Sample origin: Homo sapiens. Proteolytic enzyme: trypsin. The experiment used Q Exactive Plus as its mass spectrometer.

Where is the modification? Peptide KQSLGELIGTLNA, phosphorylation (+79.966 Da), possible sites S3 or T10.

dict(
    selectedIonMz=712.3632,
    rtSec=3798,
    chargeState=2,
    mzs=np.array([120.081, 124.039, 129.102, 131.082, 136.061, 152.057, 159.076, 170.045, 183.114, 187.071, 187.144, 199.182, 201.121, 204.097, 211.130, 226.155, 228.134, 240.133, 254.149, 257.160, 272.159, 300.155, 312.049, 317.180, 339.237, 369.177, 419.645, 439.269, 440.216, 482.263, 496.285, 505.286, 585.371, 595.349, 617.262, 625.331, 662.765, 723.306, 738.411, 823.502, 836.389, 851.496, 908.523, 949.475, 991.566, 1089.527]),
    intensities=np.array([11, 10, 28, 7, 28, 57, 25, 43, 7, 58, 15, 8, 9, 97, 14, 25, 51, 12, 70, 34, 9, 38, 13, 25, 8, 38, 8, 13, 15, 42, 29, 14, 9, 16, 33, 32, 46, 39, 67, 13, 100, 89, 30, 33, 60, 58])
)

Judged by b(6) at 723.306, b(7) at 836.389 and b(8) at 949.475, the fit is to S3 and not to T10. The modification is on S3: KQS[Phospho]LGELIGTLNA.

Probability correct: 99%
Peaks accounted for: 204.10 -> y(2); 317.18 -> y(3); 257.16 -> b(2); 723.31 -> b(6); 836.39 -> b(7); 949.48 -> b(8); 187.07 -> y(2)-NH3; 300.16 -> y(3)-NH3; 240.13 -> b(2)-NH3; 439.27 -> b(4)-H3PO4; 496.29 -> b(5)-H3PO4; 625.33 -> b(6)-H3PO4; 738.41 -> b(7)-H3PO4; 851.50 -> b(8)-H3PO4; 908.52 -> b(9)-H3PO4; 1089.53 -> b(10)-H2O; 505.29 -> b(10)-H3PO4++; 131.08 -> internal GT-CO; 159.08 -> internal GT; 228.13 -> internal LN; 254.15 -> internal IGT-H2O; 272.16 -> internal IGT